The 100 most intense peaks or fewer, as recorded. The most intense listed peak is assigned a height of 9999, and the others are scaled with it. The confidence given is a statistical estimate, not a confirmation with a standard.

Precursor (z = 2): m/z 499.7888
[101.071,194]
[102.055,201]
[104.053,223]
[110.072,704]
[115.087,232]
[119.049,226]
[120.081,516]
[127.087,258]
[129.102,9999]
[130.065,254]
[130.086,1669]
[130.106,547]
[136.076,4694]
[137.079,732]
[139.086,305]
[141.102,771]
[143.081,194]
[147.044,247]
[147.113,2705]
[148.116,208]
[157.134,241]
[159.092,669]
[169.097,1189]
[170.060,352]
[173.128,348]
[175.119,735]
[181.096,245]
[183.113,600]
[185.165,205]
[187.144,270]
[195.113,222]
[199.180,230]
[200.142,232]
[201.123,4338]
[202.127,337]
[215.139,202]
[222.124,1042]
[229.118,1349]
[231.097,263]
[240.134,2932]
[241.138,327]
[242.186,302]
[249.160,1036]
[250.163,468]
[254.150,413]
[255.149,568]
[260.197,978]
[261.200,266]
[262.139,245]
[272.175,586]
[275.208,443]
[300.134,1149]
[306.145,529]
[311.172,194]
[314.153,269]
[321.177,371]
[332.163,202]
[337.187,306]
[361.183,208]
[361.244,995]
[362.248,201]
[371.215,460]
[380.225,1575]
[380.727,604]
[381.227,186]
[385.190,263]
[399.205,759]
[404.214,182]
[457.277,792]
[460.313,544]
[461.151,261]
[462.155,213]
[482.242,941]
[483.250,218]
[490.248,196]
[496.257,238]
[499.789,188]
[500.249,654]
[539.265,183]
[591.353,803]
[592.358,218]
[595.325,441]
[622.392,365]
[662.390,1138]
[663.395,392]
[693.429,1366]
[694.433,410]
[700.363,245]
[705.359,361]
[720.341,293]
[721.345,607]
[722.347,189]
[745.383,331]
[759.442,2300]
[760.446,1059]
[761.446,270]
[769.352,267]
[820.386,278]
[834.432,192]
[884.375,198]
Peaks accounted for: 147.11 y1+ +K | 260.20 y2+ +I | 361.24 y3+ +T | 460.31 y4+ +V | 591.35 y5+ +M | 662.39 y6+ +A | 759.44 y7+ +P | 380.23 y7++ | 240.13 b2+ +[Gln->pyro-Glu]-QK | 337.19 b3+ +P | 539.27 b5+ +AM | 129.10 y1-H2O+ | 130.09 y1-NH3+ | 242.19 y2-H2O+ | 222.12 b2-H2O+ | 499.79 prec++ | 314.15 int. MVT-H2O | 332.16 int. MVT | 399.21 int. PAMV | 101.07 immonium Q | 104.05 immonium M | 130.11 y1-H2O+ M+1 | 148.12 y1+ M+1 | 241.14 b2+ M+1 | 261.20 y2+ M+1 | 362.25 y3+ M+1 | 380.73 y7++ M+1 | 381.23 y7++ M+2 | 592.36 y5+ M+1 | 663.40 y6+ M+1 | 760.45 y7+ M+1 | 761.45 y7+ M+2
Ranking:
#1 [Gln->pyro-Glu]-QKPAMVTIK (confident, 99%)
Molecular formula: C45H79N11O12S
Calculated mass: 997.5630 Da
Error: +0.0 ppm
Explained intensity: 47%
Bonds covered: 7 of 8
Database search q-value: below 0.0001
Protein's organism: Drosophila melanogaster

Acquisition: The sample analysed here came from Drosophila melanogaster. Digestion enzyme: trypsin. Mass spectrometer: Q Exactive. Fragmentation method: HCD.